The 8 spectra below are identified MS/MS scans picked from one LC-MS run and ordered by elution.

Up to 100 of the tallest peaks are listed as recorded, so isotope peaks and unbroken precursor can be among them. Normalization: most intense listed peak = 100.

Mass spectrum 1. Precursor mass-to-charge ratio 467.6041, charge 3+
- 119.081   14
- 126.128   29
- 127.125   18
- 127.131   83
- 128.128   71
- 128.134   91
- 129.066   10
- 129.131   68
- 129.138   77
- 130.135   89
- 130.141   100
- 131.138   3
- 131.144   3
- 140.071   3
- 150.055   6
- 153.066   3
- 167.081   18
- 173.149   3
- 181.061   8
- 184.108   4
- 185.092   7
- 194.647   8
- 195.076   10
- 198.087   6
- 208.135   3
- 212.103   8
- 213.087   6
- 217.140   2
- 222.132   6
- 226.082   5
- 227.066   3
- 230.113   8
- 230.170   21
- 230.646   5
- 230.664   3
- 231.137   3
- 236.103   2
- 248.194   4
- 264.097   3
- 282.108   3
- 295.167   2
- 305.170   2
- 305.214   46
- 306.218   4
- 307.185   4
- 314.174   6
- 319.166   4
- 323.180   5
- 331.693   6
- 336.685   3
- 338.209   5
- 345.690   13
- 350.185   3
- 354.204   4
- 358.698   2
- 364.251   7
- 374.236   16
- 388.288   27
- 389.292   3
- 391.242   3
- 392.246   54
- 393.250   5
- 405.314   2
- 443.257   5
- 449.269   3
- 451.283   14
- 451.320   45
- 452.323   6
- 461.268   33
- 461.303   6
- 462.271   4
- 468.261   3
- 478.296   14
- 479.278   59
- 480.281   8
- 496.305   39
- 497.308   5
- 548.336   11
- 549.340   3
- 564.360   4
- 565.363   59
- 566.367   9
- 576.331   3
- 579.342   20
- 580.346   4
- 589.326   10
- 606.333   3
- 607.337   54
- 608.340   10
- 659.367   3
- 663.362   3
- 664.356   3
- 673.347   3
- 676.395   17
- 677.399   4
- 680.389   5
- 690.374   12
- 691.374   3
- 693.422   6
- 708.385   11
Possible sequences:
1. [TMTpro]-SSQTQNK[TMTpro] (prob. 99%)
Backbone bonds with an ion: 6 of 6; Neutral mass: 1399.790 Da; Order not fixed by the main ion series: none
Fragment ions: {"130.141": "reporter", "128.134": "reporter", "130.135": "reporter", "127.131": "reporter", "129.138": "reporter", "128.128": "reporter", "129.131": "reporter", "479.278": "b2", "565.363": "y2", "607.337": "b3", "392.246": "b1", "305.214": "cleaved tag", "451.320": "y1", "461.268": "b2-H2O", "126.128": "reporter", "579.342": "a3", "127.125": "reporter", "676.395": "y3-NH3", "451.283": "a2", "690.374": "b4-H2O", "548.336": "y2-NH3", "708.385": "b4", "608.340": "b3 isotope", "589.326": "b3-H2O", "566.367": "y2 isotope", "230.113": "QT internal", "212.103": "QT-H2O internal", "480.281": "b2 isotope", "364.251": "a1", "452.323": "y1 isotope", "693.422": "y3", "393.250": "b1 isotope", "680.389": "a4", "462.271": "b2-H2O isotope", "306.218": "cleaved tag isotope", "580.346": "a3 isotope", "677.399": "y3-NH3 isotope", "131.138": "reporter", "131.144": "reporter", "691.374": "b4-H2O isotope", "549.340": "y2-NH3 isotope"}

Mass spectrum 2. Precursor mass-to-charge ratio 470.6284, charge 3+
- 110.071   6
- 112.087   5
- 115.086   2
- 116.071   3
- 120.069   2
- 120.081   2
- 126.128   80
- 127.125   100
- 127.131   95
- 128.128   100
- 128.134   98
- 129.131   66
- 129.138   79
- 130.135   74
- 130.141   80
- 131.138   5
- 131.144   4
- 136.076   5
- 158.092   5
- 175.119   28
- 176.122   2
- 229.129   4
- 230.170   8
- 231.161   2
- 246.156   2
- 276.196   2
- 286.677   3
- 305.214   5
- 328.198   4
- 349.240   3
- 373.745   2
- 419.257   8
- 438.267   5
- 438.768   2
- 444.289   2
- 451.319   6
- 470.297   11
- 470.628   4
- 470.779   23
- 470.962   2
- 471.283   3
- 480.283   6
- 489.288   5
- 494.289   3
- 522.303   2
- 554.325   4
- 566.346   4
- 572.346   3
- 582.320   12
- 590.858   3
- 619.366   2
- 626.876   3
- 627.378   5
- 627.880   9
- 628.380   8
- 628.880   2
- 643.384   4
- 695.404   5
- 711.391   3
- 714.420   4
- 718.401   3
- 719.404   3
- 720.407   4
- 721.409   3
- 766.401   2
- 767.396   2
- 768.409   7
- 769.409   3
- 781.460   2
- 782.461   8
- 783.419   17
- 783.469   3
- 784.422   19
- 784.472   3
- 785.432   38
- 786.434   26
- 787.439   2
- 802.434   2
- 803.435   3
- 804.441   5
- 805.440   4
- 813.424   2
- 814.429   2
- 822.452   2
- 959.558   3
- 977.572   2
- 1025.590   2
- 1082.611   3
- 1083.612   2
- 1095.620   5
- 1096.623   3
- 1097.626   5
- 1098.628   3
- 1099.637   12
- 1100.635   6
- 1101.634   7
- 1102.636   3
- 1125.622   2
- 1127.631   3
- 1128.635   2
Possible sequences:
1. [TMTpro]-RQAAIDK[TMTpro] (prob. 90%)
Backbone bonds with an ion: 3 of 6; Neutral mass: 1408.863 Da; Order not fixed by the main ion series: Q2-I5
Fragment ions: {"128.128": "reporter", "127.125": "reporter", "128.134": "reporter", "127.131": "reporter", "130.141": "reporter", "126.128": "reporter", "129.138": "reporter", "130.135": "reporter", "129.131": "reporter", "480.283": "b6(2+)", "451.319": "y1", "112.087": "immonium R-NH3", "305.214": "cleaved tag", "131.138": "reporter", "566.346": "y2", "470.628": "prec(3+)", "643.384": "b3-NH3", "714.420": "b4-NH3", "131.144": "reporter", "572.346": "b2-NH3", "959.558": "b6", "286.677": "b2-NH3(2+)", "470.962": "prec(3+) isotope", "231.161": "b1(2+)"}

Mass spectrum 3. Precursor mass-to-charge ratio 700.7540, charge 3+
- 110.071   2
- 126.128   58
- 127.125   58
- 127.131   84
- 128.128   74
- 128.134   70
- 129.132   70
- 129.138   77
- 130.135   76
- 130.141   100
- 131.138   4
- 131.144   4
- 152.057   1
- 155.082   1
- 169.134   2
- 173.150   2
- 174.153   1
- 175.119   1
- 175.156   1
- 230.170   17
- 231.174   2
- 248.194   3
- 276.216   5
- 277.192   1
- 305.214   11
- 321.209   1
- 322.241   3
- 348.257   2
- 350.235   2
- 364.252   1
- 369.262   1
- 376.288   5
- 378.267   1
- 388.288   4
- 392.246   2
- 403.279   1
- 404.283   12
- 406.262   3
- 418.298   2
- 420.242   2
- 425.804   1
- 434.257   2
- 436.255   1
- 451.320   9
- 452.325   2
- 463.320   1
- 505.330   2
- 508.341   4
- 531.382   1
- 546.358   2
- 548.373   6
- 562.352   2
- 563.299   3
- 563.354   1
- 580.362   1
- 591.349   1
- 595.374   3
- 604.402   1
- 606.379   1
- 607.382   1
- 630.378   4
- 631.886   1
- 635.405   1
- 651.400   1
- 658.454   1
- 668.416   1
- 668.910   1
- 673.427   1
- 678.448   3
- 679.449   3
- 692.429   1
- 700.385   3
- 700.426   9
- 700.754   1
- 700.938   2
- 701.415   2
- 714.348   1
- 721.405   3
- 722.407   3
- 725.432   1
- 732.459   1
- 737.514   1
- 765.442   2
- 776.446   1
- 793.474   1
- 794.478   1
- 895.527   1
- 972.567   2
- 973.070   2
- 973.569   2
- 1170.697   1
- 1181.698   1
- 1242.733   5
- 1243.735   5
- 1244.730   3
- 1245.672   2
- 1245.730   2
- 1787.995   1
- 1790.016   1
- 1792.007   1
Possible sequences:
1. [TMTpro]-K[TMTpro]LVEEQNAEK[TMTpro] (prob. 90%)
Backbone bonds with an ion: 6 of 9; Neutral mass: 2099.240 Da; Order not fixed by the main ion series: V3-Q6
Fragment ions: {"130.141": "reporter", "127.131": "reporter", "129.138": "reporter", "130.135": "reporter", "128.128": "reporter", "129.132": "reporter", "128.134": "reporter", "126.128": "reporter", "127.125": "reporter", "305.214": "cleaved tag", "451.320": "y1", "131.138": "reporter", "131.144": "reporter", "595.374": "b5-H2O(2+)", "562.352": "y2-H2O", "765.442": "y4", "452.325": "y1 isotope", "369.262": "b1(2+)", "580.362": "y2", "725.432": "b7(2+)", "425.804": "b2(2+)", "563.354": "y2-H2O isotope", "651.400": "y3", "737.514": "b1", "668.416": "b6(2+)", "700.754": "prec(3+)"}

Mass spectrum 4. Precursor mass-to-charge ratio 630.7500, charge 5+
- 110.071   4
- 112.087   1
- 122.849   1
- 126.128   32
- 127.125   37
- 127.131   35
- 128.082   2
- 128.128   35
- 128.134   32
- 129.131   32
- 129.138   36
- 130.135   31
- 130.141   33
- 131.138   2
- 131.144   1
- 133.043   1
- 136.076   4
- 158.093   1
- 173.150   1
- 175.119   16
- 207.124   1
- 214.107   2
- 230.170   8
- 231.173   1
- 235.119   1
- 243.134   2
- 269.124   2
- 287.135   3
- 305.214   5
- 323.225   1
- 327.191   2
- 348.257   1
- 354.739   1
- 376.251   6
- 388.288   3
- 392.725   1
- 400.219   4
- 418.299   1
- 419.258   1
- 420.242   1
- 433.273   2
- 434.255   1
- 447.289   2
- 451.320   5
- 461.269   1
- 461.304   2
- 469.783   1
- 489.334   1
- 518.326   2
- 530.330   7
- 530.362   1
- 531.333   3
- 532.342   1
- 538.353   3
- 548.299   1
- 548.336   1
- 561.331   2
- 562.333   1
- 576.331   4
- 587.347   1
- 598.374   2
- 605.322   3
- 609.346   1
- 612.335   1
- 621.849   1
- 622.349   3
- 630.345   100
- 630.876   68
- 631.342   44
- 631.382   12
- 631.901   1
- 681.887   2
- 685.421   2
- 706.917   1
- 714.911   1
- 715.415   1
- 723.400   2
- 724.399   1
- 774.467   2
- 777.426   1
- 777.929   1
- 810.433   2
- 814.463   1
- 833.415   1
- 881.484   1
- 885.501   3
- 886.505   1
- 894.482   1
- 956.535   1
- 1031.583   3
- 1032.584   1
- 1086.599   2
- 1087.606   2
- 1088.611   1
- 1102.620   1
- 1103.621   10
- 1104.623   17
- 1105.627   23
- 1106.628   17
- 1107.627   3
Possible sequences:
1. [TMTpro]-QDGPMPK[TMTpro]PHSVSLNDTETRK[TMTpro] (prob. 90%)
Backbone bonds with an ion: 10 of 19; Neutral mass: 3148.714 Da; Order not fixed by the main ion series: P4-M5, P6-K7, P8-H9, S10-D15, T18-R19
Fragment ions: {"127.125": "reporter", "129.138": "reporter", "128.128": "reporter", "127.131": "reporter", "130.141": "reporter", "128.134": "reporter", "126.128": "reporter", "129.131": "reporter", "130.135": "reporter", "305.214": "cleaved tag", "451.320": "y1", "110.071": "immonium H", "605.322": "b3", "433.273": "b1", "681.887": "b7(2+)", "131.138": "reporter", "469.783": "y5(2+)", "777.426": "y11(2+)", "833.415": "b5", "548.299": "b2", "131.144": "reporter", "894.482": "y13(2+)", "461.269": "y5-NH3(2+)", "777.929": "y11(2+) isotope", "112.087": "immonium R-NH3", "354.739": "y3(2+)", "419.258": "y4(2+)"}

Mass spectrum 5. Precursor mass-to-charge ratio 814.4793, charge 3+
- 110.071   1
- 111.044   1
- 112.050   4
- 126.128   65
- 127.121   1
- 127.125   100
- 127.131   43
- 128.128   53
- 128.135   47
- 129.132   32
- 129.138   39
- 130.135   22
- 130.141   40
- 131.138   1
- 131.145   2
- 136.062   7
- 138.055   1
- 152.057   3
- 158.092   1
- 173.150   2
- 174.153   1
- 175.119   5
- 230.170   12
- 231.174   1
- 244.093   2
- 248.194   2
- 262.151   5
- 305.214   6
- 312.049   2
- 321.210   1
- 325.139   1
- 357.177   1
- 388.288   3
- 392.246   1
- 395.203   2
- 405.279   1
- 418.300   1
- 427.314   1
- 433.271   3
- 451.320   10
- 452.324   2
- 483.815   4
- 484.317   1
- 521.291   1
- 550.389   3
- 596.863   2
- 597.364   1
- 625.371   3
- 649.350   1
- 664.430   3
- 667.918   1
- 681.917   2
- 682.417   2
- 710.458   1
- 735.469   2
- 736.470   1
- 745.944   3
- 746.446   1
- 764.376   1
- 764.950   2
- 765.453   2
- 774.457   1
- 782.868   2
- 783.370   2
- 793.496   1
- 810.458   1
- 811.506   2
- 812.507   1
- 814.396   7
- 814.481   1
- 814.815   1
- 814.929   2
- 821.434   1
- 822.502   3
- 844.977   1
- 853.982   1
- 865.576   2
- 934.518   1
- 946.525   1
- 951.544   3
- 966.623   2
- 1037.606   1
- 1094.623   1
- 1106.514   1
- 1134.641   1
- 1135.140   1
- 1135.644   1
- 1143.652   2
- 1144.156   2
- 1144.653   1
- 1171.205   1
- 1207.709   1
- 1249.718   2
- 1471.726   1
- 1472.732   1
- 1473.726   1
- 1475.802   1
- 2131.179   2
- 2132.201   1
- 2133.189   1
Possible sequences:
1. [TMTpro]-QK[TMTpro]TPEGLQESANVK[TMTpro] (prob. 99%)
Backbone bonds with an ion: 12 of 13; Neutral mass: 2440.416 Da; Order not fixed by the main ion series: P4-E5
Fragment ions: {"127.125": "reporter", "126.128": "reporter", "128.128": "reporter", "128.135": "reporter", "127.131": "reporter", "130.141": "reporter", "129.138": "reporter", "129.132": "reporter", "130.135": "reporter", "451.320": "y1", "305.214": "cleaved tag", "483.815": "b3(2+)", "625.371": "b6(2+)", "745.944": "b8(2+)", "664.430": "y3", "822.502": "y5", "550.389": "y2", "433.271": "b1", "951.544": "y6", "681.917": "b7(2+)", "596.863": "b5(2+)", "131.145": "reporter", "735.469": "y4", "865.576": "b2", "966.623": "b3", "682.417": "b7(2+) isotope", "452.324": "y1 isotope", "853.982": "b10(2+)", "814.481": "prec(3+)", "946.525": "b12(2+)", "1475.802": "y11", "746.446": "b8(2+) isotope", "131.138": "reporter", "127.121": "reporter", "934.518": "y6-NH3", "814.815": "prec(3+) isotope", "597.364": "b5(2+) isotope", "484.317": "b3(2+) isotope", "810.458": "b9(2+)", "405.279": "a1", "736.470": "y4 isotope", "844.977": "b10-H2O(2+)"}

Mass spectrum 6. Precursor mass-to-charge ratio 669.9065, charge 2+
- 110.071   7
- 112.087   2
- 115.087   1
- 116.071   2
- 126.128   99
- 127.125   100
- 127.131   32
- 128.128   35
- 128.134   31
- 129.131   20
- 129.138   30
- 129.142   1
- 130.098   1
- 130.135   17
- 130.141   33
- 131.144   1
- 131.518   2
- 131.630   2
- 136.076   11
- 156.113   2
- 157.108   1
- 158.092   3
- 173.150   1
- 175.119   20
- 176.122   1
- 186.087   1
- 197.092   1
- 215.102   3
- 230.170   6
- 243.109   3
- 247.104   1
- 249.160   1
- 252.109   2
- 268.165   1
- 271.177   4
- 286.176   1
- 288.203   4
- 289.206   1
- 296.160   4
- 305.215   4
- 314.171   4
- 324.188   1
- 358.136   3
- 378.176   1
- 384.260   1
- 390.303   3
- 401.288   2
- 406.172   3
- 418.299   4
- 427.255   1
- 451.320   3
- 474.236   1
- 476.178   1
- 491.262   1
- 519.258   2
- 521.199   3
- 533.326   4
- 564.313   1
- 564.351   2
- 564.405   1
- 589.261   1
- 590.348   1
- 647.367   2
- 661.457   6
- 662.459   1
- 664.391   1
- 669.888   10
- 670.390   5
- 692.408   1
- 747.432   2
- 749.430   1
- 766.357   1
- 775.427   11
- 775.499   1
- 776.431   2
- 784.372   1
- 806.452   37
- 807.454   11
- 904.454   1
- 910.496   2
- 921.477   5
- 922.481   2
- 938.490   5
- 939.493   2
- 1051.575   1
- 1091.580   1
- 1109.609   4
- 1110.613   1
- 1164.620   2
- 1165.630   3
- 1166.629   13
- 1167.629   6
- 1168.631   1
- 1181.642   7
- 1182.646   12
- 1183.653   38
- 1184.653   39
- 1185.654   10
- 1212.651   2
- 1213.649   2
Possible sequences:
1. [Acetyl]-ATVIHNPLK[TMTpro] (prob. 90%)
Backbone bonds with an ion: 7 of 8; Neutral mass: 1337.798 Da; Order not fixed by the main ion series: A1-T2
Fragment ions: {"127.125": "reporter", "126.128": "reporter", "128.128": "reporter", "130.141": "reporter", "127.131": "reporter", "128.134": "reporter", "129.138": "reporter", "129.131": "reporter", "130.135": "reporter", "110.071": "immonium H", "661.457": "y3", "305.215": "cleaved tag", "314.171": "b3", "296.160": "b3-H2O", "451.320": "y1", "215.102": "b2", "775.499": "y4", "131.144": "reporter", "197.092": "b2-H2O", "564.313": "b5", "427.255": "b4", "286.176": "a3", "662.459": "y3 isotope", "564.405": "y2", "129.142": "reporter"}
Probable co-eluting peptide: [TMTpro]-IDGGQYILR [z=2] - y1 175.119, y2 288.203, y3 401.288, b2 533.326, y4 564.351, b3 590.348, b4 647.367, y5 692.408, y6 749.430, b5 775.427, y7 806.452, y8 921.477, b6 938.490, b7 1051.575

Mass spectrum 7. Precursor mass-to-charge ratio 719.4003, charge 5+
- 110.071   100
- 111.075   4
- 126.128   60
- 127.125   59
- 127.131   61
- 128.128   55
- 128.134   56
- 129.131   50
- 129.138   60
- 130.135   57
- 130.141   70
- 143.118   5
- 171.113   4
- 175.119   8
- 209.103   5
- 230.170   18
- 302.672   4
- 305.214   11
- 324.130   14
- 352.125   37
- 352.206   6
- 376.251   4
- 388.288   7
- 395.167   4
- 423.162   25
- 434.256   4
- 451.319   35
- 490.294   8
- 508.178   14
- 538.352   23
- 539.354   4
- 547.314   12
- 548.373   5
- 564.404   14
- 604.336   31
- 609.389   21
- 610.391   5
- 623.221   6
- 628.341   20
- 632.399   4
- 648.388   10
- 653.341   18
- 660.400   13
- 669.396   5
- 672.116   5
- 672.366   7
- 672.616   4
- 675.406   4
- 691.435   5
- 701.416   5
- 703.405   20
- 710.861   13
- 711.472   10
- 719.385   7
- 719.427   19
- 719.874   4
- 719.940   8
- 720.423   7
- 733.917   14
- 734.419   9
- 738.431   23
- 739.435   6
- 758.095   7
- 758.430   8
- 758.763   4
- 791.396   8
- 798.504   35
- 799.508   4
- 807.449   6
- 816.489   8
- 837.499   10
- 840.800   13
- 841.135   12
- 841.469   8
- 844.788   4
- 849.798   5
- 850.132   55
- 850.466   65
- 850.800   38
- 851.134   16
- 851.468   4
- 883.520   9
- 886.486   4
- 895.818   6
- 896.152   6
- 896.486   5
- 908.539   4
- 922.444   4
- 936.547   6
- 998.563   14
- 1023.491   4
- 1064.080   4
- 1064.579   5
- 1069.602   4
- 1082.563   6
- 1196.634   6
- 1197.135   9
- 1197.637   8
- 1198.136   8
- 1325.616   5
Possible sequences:
1. [TMTpro]-GQGIMNK[TMTpro]EPAVIGRPDFEHAVEASK[TMTpro] (prob. 99%)
Backbone bonds with an ion: 13 of 24; Neutral mass: 3591.965 Da; Order not fixed by the main ion series: G1-Q2, M5-K7, P9-D16, F17-E18
Fragment ions: {"110.071": "immonium H", "130.141": "reporter", "850.466": "b18(3+) isotope", "127.131": "reporter", "129.138": "reporter", "126.128": "reporter", "127.125": "reporter", "130.135": "reporter", "128.134": "reporter", "128.128": "reporter", "850.132": "b18(3+)", "129.131": "reporter", "850.800": "b18(3+) 2nd isotope", "451.319": "y1", "538.352": "y2", "738.431": "y4", "609.389": "y3", "851.134": "b18(3+) 3rd isotope", "733.917": "b8(2+)", "660.400": "b4", "547.314": "b3", "305.214": "cleaved tag", "837.499": "y5", "734.419": "b8(2+) isotope", "758.430": "b16(3+) isotope", "490.294": "b2", "758.095": "b16(3+)", "720.423": "y4-H2O", "895.818": "b19(3+)", "896.152": "b19(3+) isotope", "739.435": "y4 isotope", "896.486": "b19(3+) 2nd isotope", "669.396": "b7(2+)", "1064.579": "y17(2+) isotope", "610.391": "y3 isotope", "758.763": "b16(3+) 2nd isotope", "1064.080": "y17(2+)", "111.075": "immonium H isotope", "539.354": "y2 isotope", "908.539": "y6"}

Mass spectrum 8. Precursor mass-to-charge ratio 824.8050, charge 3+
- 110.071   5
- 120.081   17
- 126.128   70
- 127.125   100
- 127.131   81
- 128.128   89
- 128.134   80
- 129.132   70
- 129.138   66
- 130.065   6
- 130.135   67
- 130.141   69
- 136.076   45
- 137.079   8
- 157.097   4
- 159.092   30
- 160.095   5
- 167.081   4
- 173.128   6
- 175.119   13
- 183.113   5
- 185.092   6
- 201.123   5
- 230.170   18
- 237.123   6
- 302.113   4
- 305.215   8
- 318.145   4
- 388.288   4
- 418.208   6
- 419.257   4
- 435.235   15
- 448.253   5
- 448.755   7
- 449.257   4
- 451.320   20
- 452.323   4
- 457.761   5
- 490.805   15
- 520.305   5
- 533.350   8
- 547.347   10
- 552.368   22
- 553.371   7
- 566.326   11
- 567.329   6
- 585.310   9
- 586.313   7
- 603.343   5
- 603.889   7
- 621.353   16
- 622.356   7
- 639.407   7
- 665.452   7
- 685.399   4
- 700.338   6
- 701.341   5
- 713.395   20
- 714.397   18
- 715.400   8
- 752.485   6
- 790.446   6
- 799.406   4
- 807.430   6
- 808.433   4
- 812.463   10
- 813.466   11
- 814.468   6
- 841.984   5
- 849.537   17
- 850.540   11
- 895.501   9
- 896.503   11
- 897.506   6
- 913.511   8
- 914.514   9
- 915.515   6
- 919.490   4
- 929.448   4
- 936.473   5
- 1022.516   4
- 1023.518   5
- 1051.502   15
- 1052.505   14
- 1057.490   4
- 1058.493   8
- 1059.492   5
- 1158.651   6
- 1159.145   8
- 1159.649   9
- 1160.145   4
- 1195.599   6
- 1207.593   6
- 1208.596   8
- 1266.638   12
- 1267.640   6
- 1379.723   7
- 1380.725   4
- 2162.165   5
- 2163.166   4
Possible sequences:
1. [TMTpro]-K[TMTpro]ENIIAFEEIIEPYR (prob. 99%)
Backbone bonds with an ion: 8 of 14; Neutral mass: 2471.393 Da; Order not fixed by the main ion series: K1-N3, F7-E8, I10-E12, P13-Y14
Fragment ions: {"127.125": "reporter", "128.128": "reporter", "127.131": "reporter", "128.134": "reporter", "126.128": "reporter", "129.132": "reporter", "130.141": "reporter", "130.135": "reporter", "129.138": "reporter", "136.076": "immonium Y", "849.537": "b2-NH3", "120.081": "immonium F", "435.235": "y3", "490.805": "b3(2+)", "175.119": "y1", "1266.638": "y10", "850.540": "b2-NH3 isotope", "547.347": "b4(2+)", "305.215": "cleaved tag", "137.079": "immonium Y isotope", "603.889": "b5(2+)", "1379.723": "y11", "639.407": "b6(2+)", "1267.640": "y10 isotope", "1195.599": "y9", "418.208": "y3-NH3", "790.446": "y6", "841.984": "b9(2+)", "1380.725": "y11 isotope", "919.490": "y7"}
Probable co-eluting peptide: [TMTpro]-NTTWEDVGLWDPSLTK[TMTpro] [z=3] - y1 451.320, b2 520.305, y2 552.368, b3 621.353, y3 665.452, y4 752.485, b4 807.430, b5 936.473, b6 1051.502, b8 1207.593

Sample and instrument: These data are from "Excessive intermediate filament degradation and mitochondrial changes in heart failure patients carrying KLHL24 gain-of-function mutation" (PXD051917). Taxonomy: Homo sapiens. Digestion of the proteins employed trypsin. Instrument used: Orbitrap Exploris 480. Fragmentation used: HCD.